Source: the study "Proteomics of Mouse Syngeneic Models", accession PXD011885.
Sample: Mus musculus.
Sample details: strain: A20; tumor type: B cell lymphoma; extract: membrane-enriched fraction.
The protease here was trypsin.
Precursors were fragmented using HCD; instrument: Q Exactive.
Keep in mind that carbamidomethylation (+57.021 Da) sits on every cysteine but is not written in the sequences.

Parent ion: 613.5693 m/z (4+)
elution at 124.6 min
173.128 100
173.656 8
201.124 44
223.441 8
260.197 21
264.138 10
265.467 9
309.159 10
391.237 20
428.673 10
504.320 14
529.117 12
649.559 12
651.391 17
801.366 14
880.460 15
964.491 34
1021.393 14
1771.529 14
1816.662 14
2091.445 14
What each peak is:
173.128 a2
201.124 b2
260.197 y2
391.237 y3
504.320 y4
651.391 y5
880.460 y7
Hits:
* SINPLGGFVHYGEVTNDFIMLK: probable
Elemental formula: C113H171N27O32S | Monoisotopic mass: 2450.2304 Da | Bonds covered: 6 of 21 | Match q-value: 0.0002 | Stretches of unproven order: S1-I2, N3-T15, N16-D17, L21-K22